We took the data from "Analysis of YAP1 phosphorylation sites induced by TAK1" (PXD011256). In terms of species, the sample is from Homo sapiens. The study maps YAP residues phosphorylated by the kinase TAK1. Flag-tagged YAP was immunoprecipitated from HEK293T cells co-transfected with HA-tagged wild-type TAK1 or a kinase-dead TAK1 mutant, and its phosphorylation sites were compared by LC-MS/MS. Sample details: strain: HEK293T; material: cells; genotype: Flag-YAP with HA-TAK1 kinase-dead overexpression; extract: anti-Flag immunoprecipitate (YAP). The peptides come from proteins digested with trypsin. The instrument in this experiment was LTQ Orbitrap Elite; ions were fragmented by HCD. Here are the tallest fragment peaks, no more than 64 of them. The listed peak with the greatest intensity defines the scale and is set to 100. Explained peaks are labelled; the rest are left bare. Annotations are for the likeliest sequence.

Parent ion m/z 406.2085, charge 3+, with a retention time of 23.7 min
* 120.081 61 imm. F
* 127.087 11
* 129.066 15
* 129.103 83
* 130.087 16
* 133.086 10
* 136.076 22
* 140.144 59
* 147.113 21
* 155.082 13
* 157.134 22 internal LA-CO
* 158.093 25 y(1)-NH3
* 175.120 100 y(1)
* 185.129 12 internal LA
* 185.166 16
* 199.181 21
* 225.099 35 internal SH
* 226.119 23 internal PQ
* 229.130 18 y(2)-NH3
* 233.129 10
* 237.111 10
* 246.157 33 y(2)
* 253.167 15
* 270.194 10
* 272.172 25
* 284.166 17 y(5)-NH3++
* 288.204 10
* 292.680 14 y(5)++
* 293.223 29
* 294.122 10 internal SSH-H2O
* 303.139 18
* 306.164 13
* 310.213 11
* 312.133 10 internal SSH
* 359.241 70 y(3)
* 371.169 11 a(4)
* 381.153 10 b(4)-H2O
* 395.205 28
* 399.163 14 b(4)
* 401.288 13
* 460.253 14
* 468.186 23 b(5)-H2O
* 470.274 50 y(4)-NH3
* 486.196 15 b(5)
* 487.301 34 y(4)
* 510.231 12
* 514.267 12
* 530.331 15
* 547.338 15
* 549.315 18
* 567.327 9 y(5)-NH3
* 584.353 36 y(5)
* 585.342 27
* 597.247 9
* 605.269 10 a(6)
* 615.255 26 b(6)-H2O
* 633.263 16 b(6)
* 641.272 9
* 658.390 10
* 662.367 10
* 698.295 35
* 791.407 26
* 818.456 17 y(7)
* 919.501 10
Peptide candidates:
1. SSSHSFPQLAR, confident
Mods: none | Calculated mass: 1215.5996 Da | Precursor error: +3.3 ppm | Explained intensity: 51% | Bond coverage: 7 of 10 | Protein's organism: Homo sapiens | Residues whose order the peaks leave open: S1-H4